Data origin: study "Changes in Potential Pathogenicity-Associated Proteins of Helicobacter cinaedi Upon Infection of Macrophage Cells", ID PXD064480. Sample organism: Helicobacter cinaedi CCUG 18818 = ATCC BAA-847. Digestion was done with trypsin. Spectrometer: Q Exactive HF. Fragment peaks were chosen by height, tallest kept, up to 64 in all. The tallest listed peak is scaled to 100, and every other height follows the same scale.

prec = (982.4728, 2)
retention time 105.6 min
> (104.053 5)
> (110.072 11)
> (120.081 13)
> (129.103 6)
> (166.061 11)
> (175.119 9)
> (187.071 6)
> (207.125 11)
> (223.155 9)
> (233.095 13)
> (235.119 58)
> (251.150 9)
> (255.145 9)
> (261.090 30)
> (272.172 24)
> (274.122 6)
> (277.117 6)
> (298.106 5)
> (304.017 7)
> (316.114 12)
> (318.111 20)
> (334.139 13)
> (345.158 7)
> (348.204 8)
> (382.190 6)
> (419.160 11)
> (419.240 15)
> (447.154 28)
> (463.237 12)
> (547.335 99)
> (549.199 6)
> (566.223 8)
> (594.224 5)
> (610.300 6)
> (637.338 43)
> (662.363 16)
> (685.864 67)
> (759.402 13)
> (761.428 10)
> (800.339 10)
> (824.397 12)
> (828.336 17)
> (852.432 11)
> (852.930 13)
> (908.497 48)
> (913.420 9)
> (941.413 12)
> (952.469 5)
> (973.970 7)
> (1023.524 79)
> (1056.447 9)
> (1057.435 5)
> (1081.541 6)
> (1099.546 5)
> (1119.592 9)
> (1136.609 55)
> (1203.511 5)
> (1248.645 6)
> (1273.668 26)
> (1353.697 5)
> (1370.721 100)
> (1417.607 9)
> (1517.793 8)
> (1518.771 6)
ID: MEGEFPHIDFVDKFPR (99%)
Molecular formula: C91H130N22O25S
Mass error: +0.6 ppm
Bond coverage: 14 of 15
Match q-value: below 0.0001
Taxon: Helicobacter cinaedi
Residues the ladder does not order: M1-E2
Ions assigned: 175.119 (y1) | 272.172 (y2) | 419.240 (y3) | 547.335 (y4) | 662.363 (y5) | 761.428 (y6) | 908.497 (y7) | 1023.524 (y8) | 1136.609 (y9) | 1273.668 (y10) | 637.338 (y10^2) | 1370.721 (y11) | 685.864 (y11^2) | 1517.793 (y12) | 759.402 (y12^2) | 852.432 (y14^2) | 261.090 (b2) | 318.111 (b3) | 447.154 (b4) | 594.224 (b5) | 828.336 (b7) | 941.413 (b8) | 1056.447 (b9) | 1203.511 (b10) | 1417.607 (b12) | 255.145 (y2-17) | 1119.592 (y9-17) | 1353.697 (y11-17) | 233.095 (a2) | 419.160 (a4) | 800.339 (a7) | 913.420 (a8) | 187.071 (internal EG) | 207.125 (internal PH-28) | 223.155 (internal HI-28) | 235.119 (internal PH) | 251.150 (internal HI) | 277.117 (internal EF) | 298.106 (internal EGE-18) | 316.114 (internal EGE) | 334.139 (internal GEF) | 348.204 (internal PHI) | 382.190 (internal FPH) | 610.300 (internal PHIDF) | 104.053 (immonium M) | 110.072 (immonium H) | 120.081 (immonium F) | 852.930 (y14^2+i)